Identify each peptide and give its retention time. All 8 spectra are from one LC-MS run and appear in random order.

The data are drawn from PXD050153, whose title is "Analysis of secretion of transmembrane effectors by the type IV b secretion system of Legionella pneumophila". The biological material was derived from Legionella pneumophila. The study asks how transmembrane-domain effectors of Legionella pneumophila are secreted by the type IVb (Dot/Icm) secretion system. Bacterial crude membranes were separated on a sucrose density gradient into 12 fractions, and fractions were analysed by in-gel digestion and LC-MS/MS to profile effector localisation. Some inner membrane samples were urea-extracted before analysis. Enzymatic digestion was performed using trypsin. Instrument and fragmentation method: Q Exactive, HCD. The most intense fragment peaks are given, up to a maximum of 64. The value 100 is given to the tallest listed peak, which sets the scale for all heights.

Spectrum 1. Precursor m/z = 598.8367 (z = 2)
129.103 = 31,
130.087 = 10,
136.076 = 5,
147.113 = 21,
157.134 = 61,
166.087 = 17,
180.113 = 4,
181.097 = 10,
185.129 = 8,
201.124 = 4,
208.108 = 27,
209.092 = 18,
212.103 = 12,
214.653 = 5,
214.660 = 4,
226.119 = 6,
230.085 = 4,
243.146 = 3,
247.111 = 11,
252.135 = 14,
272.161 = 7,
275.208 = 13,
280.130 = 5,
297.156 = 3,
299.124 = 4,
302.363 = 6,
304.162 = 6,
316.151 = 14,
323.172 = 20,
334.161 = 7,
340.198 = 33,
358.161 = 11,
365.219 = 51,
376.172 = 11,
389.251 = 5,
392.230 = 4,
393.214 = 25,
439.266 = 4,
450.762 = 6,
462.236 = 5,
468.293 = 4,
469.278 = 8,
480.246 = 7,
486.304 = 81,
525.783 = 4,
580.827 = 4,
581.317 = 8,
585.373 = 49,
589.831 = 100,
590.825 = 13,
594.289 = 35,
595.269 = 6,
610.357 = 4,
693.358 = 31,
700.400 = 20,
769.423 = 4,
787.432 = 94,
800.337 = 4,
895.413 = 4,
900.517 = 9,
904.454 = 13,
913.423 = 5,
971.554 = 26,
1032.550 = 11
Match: QPAISDVPNKK (0.99)
Peak labels: 129.103 y1-H2O | 130.087 y1-NH3 | 147.113 y1 | 157.134 int. AI-CO | 185.129 int. AI | 201.124 int. IS | 208.108 b2-H2O | 209.092 b2-NH3 | 212.103 int. PN | 226.119 b2 | 243.146 int. NK | 272.161 int. AIS | 275.208 y2 | 280.130 b3-NH3 | 297.156 b3 | 316.151 int. ISD | 340.198 int. PNK | 389.251 y3 | 392.230 b4-H2O | 393.214 b4-NH3 | 439.266 int. VPNK | 450.762 y8 2+ | 468.293 y4-H2O | 469.278 y4-NH3 | 480.246 b5-NH3 | 486.304 y4 | 525.783 b10 2+ | 585.373 y5 | 589.831 prec-H2O 2+ | 594.289 b6-H2O | 595.269 b6-NH3 | 693.358 b7-H2O | 700.400 y6 | 769.423 y7-H2O | 787.432 y7 | 900.517 y8 | 904.454 b9-H2O | 971.554 y9 | 1032.550 b10-H2O
tR = 11.3 min

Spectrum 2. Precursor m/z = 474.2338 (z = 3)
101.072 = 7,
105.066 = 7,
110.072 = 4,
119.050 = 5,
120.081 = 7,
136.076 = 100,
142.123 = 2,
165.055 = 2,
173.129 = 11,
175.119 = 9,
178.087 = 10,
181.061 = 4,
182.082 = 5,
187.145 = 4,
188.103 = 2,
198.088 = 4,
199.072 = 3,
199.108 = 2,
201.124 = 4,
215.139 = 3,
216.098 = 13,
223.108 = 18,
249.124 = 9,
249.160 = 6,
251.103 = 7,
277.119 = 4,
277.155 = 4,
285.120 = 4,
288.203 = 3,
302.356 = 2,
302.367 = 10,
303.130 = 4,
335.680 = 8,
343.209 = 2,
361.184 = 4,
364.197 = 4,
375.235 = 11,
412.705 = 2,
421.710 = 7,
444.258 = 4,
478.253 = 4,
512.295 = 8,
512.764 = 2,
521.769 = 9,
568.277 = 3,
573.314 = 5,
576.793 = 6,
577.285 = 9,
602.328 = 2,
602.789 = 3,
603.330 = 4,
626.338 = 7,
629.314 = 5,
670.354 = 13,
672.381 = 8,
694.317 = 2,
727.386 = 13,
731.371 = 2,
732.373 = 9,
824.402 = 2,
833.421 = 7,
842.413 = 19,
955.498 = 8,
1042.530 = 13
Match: YSQSLDTNHSLR (0.99)
Peak labels: 101.072 Q immonium | 110.072 H immonium | 136.076 Y immonium | 173.129 int. SL-CO | 175.119 y1 | 188.103 int. SQ-CO | 198.088 int. SQ-H2O | 201.124 int. SL | 216.098 int. SQ | 223.108 a2 | 251.103 b2 | 285.120 int. SQS-H2O | 288.203 y2 | 303.130 int. SQS | 364.197 y6 2+ | 375.235 y3 | 412.705 y7-H2O 2+ | 421.710 y7 2+ | 478.253 y8 2+ | 512.295 y4 | 512.764 y9-H2O 2+ | 521.769 y9 2+ | 576.793 y10-H2O 2+ | 577.285 y10-NH3 2+ | 626.338 y5 | 629.314 y11 2+ | 727.386 y6 | 824.402 y7-H2O | 842.413 y7 | 955.498 y8 | 1042.530 y9
tR = 13.8 min

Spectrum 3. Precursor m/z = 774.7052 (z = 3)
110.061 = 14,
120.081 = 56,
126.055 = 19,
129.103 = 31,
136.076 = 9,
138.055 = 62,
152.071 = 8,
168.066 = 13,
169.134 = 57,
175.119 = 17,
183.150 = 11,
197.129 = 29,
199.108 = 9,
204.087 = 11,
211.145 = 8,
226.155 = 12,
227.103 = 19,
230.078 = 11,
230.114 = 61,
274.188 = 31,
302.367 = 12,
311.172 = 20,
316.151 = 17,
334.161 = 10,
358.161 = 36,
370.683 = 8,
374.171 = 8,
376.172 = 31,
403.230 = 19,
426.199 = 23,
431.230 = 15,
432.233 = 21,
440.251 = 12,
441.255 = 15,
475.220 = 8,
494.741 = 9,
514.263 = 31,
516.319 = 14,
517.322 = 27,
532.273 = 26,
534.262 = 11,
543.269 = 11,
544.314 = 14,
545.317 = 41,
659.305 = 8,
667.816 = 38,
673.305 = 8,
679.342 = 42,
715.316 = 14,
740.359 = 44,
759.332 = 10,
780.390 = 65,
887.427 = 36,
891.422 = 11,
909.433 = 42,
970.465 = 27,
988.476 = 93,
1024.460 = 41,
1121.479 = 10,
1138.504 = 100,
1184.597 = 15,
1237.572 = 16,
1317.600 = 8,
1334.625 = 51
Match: KPSSNPEFTPVNDETFEEVR (0.99)
Peak labels: 120.081 F immonium | 169.134 int. PV-CO | 175.119 y1 | 197.129 int. PV | 199.108 int. TP | 226.155 b2 | 227.103 int. PE | 230.078 int. ND | 274.188 y2 | 311.172 int. PVN | 358.161 int. EEV | 370.683 b7 2+ | 374.171 int. PEF | 403.230 y3 | 426.199 int. PVND | 475.220 int. PEFT | 494.741 b9 2+ | 514.263 b5 | 532.273 y4 | 534.262 b10-H2O 2+ | 543.269 b10 2+ | 659.305 y11-NH3 2+ | 667.816 y11 2+ | 679.342 y5 | 740.359 b7 | 780.390 y6 | 887.427 b8 | 891.422 y7-H2O | 909.433 y7 | 970.465 b9-H2O | 988.476 b9 | 1024.460 y8 | 1121.479 y9-NH3 | 1138.504 y9 | 1184.597 b11 | 1237.572 y10 | 1317.600 y11-NH3 | 1334.625 y11
tR = 28.3 min

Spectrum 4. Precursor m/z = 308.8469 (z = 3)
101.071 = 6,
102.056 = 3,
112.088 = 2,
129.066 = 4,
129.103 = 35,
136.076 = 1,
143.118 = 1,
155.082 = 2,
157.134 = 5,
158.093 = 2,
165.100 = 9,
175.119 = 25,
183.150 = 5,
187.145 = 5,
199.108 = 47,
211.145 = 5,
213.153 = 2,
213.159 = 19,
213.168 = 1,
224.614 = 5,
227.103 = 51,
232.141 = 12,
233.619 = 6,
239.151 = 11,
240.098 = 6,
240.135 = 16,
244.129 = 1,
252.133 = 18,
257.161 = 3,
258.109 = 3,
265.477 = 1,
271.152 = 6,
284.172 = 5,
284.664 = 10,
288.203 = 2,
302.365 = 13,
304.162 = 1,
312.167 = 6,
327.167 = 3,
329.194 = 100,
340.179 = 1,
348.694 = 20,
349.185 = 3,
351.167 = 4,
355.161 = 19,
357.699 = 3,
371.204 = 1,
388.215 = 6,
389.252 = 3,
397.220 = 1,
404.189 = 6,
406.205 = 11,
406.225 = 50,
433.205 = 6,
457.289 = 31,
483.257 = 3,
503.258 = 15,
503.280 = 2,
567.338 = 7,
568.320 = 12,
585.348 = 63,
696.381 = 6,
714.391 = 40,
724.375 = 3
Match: LPEQKPGR (0.99)
Peak labels: 101.071 Q immonium | 102.056 E immonium | 112.088 R-NH3 immonium | 155.082 int. PG | 158.093 y1-NH3 | 165.100 y3 2+ | 175.119 y1 | 183.150 a2 | 199.108 int. PE-CO | 211.145 b2 | 227.103 int. PE | 232.141 y2 | 240.098 int. EQ-H2O | 257.161 int. QK | 258.109 int. EQ | 271.152 y7 3+ | 284.664 y5-NH3 2+ | 312.167 y3-NH3 | 329.194 y3 | 348.694 y6-H2O 2+ | 349.185 y6-NH3 2+ | 355.161 int. PEQ | 357.699 y6 2+ | 397.220 y7-H2O 2+ | 406.225 y7 2+ | 457.289 y4 | 483.257 int. PEQK | 568.320 y5-NH3 | 585.348 y5 | 696.381 y6-H2O | 714.391 y6
tR = 7.9 min

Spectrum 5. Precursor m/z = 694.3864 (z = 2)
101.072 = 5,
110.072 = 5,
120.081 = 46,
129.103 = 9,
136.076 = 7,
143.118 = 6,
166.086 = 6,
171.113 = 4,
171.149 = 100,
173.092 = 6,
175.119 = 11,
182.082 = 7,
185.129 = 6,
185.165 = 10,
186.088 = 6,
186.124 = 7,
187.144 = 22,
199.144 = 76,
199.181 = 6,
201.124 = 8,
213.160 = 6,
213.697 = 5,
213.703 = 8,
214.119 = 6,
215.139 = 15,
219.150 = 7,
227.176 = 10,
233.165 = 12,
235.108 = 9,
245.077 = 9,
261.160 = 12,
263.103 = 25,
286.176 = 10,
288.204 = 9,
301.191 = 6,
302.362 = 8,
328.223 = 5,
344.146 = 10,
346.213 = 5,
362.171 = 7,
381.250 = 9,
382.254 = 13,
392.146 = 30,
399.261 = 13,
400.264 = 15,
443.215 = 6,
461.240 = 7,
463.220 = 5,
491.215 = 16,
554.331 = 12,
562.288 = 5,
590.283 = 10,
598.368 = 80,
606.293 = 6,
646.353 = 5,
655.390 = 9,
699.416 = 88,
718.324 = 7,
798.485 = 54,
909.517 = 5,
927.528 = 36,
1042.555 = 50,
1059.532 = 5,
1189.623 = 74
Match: VVFDEVTPNVLR (0.99)
Peak labels: 120.081 F immonium | 171.149 a2 | 175.119 y1 | 185.165 int. VL-CO | 186.124 int. NV-CO | 199.144 b2 | 201.124 int. VT | 213.160 int. VL | 214.119 int. NV | 235.108 int. FD-CO | 245.077 int. DE | 263.103 int. FD | 288.204 y2 | 344.146 int. DEV | 346.213 b3 | 362.171 int. VFD | 392.146 int. FDE | 461.240 b4 | 491.215 int. VFDE | 562.288 a5 | 590.283 b5 | 598.368 y5 | 699.416 y6 | 798.485 y7 | 909.517 y8-H2O | 927.528 y8 | 1042.555 y9 | 1189.623 y10
tR = 35.7 min

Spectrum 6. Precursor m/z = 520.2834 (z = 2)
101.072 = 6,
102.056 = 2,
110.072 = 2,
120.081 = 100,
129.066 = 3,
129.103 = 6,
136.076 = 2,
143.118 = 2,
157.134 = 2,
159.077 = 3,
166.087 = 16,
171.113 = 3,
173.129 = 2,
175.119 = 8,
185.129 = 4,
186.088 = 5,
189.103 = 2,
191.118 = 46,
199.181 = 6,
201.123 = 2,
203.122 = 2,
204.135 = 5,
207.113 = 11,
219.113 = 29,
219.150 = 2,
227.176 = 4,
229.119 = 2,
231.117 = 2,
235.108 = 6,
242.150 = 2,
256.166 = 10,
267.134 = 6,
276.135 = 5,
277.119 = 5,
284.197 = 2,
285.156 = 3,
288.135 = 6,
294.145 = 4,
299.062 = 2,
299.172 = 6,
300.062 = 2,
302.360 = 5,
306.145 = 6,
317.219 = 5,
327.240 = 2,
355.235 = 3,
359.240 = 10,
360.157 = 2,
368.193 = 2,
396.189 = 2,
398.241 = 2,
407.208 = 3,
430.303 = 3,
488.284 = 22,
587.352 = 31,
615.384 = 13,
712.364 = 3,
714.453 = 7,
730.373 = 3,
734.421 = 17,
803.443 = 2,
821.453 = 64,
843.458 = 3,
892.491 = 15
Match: FASFVEAIR (0.99)
Peak labels: 102.056 E immonium | 120.081 F immonium | 157.134 int. AI-CO | 159.077 int. AS | 175.119 y1 | 185.129 int. AI | 191.118 a2 | 201.123 int. VE-CO | 207.113 int. SF-CO | 219.113 b2 | 229.119 int. VE | 235.108 int. SF | 288.135 b3-H2O | 306.145 b3 | 359.240 y3 | 488.284 y4 | 587.352 y5 | 734.421 y6 | 803.443 y7-H2O | 821.453 y7 | 892.491 y8
tR = 33.7 min

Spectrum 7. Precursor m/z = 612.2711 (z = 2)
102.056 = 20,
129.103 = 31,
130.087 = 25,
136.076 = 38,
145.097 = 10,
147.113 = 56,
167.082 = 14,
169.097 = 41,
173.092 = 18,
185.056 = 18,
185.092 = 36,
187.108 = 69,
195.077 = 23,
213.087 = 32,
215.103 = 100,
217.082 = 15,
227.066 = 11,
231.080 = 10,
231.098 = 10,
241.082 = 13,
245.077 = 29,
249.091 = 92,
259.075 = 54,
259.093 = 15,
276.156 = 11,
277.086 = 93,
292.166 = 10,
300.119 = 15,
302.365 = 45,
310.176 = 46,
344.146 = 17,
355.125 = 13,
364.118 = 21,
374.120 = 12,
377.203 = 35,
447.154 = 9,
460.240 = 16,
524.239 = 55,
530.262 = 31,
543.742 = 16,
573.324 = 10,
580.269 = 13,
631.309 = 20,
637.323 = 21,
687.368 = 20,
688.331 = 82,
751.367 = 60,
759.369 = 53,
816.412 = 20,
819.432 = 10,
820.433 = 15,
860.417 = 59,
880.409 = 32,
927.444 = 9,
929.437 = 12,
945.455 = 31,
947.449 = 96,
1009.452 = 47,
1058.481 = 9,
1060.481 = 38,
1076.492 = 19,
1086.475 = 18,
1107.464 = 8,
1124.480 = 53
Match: M(+15.99)ESTAGTGYYK (0.90)
Peak labels: 102.056 E immonium | 129.103 y1-H2O | 130.087 y1-NH3 | 136.076 Y immonium | 145.097 int. TA-CO | 147.113 y1 | 173.092 int. TA | 213.087 b2-CH4SO | 217.082 int. ES | 249.091 a2 | 259.075 b2-H2O | 277.086 b2 | 292.166 y2-H2O | 300.119 b3-CH4SO | 310.176 y2 | 364.118 b3 | 447.154 b4-H2O | 530.262 y4 | 580.269 prec-CH4SO 2+ | 631.309 y5 | 688.331 y6 | 759.369 y7 | 860.417 y8 | 929.437 y9-H2O | 947.449 y9 | 1058.481 y10-H2O | 1076.492 y10
Another precursor seems to contribute: VDEENIM(+15.99)TEK/2 at m/z 612.28, with 215.103 b2 | 276.156 y2 | 344.146 b3 | 377.203 y3 | 524.239 y4 | 637.323 y5 | 751.367 y6 | 880.409 y7 | 1009.452 y8 | 1124.480 y9
tR = 11.7 min

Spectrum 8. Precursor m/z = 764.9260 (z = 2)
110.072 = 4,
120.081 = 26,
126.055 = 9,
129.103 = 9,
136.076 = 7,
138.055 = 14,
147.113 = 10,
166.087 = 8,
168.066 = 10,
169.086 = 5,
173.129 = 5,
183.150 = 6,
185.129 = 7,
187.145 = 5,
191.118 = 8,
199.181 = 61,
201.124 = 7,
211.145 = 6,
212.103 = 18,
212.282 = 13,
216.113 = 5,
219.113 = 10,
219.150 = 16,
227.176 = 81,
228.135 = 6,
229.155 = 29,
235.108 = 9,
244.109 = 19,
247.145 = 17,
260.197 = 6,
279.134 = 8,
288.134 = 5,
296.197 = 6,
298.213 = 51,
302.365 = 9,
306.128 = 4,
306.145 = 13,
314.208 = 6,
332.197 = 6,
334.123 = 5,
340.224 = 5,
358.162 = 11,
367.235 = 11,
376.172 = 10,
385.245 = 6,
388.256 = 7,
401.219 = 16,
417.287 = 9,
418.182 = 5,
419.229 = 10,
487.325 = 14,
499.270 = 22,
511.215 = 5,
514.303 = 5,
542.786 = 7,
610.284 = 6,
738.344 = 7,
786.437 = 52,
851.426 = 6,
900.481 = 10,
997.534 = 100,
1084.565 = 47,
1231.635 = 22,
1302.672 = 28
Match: ILAFSPNPSDVQIK (0.99)
Peak labels: 120.081 F immonium | 129.103 y1-H2O | 147.113 y1 | 185.129 int. LA | 191.118 int. AF-CO | 199.181 a2 | 212.103 int. PN | 219.113 int. AF | 227.176 b2 | 228.135 int. VQ | 235.108 int. FS | 260.197 y2 | 288.134 int. AFS-H2O | 298.213 b3 | 306.145 int. AFS | 332.197 int. LAF | 388.256 y3 | 419.229 int. LAFS | 487.325 y4 | 499.270 y9 2+ | 511.215 int. PNPSD | 514.303 b5-H2O | 542.786 y10 2+ | 610.284 int. PNPSDV | 786.437 y7 | 900.481 y8 | 997.534 y9 | 1084.565 y10 | 1231.635 y11 | 1302.672 y12
tR = 35.1 min